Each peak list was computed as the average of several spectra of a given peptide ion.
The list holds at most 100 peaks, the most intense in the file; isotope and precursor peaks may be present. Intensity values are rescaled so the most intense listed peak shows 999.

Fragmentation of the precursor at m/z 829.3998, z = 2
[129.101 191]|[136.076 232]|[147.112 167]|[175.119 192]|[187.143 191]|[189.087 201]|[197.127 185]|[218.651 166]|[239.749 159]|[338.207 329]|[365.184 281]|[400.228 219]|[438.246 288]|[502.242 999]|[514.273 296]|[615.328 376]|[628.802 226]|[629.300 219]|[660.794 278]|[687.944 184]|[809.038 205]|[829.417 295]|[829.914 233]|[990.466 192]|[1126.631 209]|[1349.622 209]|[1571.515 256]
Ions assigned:
mz,ion
147.112,y(1)
365.184,y(3)
502.242,y(4)
615.328,y(5)
990.466,y(8)
660.794,y(11)²⁺
338.207,b(3)
129.101,y(1)-H2O
438.246,y(4)-CH4SO
628.802,y(11)-CH4SO²⁺
197.127,a(2)
629.300,y(11)-CH4SO²⁺ 13C
ID: Q(-17.03)LLTDNM(+15.99)DILHAM(+15.99)K
Confidence: 90%
PTMs: cyclisation to pyroglutamate on Q1, oxidation on M7 and oxidation on M13 | Elemental formula: C70H116N18O24S2 | Bond coverage: 6 of 13 | Source protein: ATP-dependent zinc metalloprotease FtsH (ftsH, P0AAI3) | Location: 562-575 | Taxon: Escherichia coli

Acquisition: The material is from Escherichia coli. The fragments were produced by HCD.